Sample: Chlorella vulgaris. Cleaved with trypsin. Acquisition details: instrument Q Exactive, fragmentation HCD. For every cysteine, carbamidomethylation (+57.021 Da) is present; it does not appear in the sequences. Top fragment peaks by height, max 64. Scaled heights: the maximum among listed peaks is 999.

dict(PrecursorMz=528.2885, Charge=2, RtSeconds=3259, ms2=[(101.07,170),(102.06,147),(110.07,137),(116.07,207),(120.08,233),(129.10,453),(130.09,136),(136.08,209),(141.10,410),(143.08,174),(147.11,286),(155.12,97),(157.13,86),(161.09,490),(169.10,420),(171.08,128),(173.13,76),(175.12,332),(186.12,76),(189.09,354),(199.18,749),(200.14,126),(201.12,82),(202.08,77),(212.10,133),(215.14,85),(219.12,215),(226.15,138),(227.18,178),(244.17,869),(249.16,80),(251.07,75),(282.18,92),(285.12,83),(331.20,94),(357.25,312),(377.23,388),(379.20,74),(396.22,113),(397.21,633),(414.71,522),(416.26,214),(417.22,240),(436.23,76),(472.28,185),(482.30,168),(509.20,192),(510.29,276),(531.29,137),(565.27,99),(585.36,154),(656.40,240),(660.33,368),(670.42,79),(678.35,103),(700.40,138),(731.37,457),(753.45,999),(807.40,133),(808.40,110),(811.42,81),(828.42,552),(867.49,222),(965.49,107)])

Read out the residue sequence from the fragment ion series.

Precursor neutral mass is 1054.562 Da (m/z 528.2885, charge state 2+).

y ladder, starting at 19.018 for water plus a proton, read from the C-terminus:
y1 147.11: +128.09 = K
y2 244.17: +97.06 = P
y3 357.25: +113.08 = L/I
y4 472.28: +115.03 = D
y5 585.36: +113.08 = L/I
y6 656.40: +71.04 = A
y7 753.45: +97.05 = P
y8 867.49: +114.04 = N
Taking the last y ion from MH+ leaves 188.08 = a gap that fits G + M, or S + T (order open)

Result: {188.08}NPALDLPK, incomplete where a mass is shown. I and L are not distinguished.

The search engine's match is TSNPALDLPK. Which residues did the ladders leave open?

TS weighs 188.080, for the gap of 188.08.
Calculated mass 1054.566 Da; observed 1054.562 Da.

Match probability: 99%
Peak labels: 147.11 y(1), 244.17 y(2), 357.25 y(3), 472.28 y(4), 585.36 y(5), 656.40 y(6), 753.45 y(7), 377.23 y(7)^2, 867.49 y(8), 189.09 b(2), 129.10 y(1)-H2O, 130.09 y(1)-NH3, 226.15 y(2)-H2O, 171.08 b(2)-H2O, 285.12 b(3)-H2O, 161.09 a(2), 282.18 internal PAL, 397.21 internal PALD, 510.29 internal PALDL